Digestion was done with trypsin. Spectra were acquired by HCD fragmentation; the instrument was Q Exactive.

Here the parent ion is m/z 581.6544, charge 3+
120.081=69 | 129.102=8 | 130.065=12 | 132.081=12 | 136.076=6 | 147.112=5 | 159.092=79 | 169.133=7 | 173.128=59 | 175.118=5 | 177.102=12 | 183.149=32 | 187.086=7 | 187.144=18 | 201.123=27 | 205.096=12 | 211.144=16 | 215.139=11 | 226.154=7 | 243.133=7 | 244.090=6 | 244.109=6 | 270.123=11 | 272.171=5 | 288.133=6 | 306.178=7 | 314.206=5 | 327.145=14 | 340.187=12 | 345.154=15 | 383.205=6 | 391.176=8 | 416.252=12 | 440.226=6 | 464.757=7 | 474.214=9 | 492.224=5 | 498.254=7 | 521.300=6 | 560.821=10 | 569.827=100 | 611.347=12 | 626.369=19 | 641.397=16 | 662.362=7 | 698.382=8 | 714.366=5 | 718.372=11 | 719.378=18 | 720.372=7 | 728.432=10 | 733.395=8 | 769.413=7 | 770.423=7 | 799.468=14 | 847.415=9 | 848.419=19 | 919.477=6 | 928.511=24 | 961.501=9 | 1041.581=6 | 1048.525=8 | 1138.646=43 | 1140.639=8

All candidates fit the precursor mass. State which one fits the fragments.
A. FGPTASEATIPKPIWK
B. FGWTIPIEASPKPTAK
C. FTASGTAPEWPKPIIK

Final answer: B, FGWTIPIEASPKPTAK. Ion types: b and y; matched: 3 for A, 15 for B and 2 for C.

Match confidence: high, 99%
Annotation:
120.081: F immonium
129.102: y1-H2O
147.112: y1
159.092: W immonium
177.102: a2
183.149: int(IP-CO)
187.086: b2-H2O
187.144: int(TI-CO)
201.123: y2-NH3
205.096: b2
211.144: int(IP)
215.139: int(TI)
226.154: int(PK)
243.133: int(IE)
244.109: int(GW)
270.123: int(WT-H2O)
288.133: int(WT)
327.145: int(GWT-H2O)
340.187: int(PIE)
345.154: int(GWT)
391.176: b3
416.252: y4
464.757: y9(2+)
474.214: b4-H2O
492.224: b4
498.254: int(PIEAS)
521.300: y10(2+)
560.821: y11-H2O(2+)
569.827: y11(2+)
626.369: y12(2+)
641.397: y6
728.432: y7
799.468: y8
928.511: y9
1041.581: y10
1138.646: y11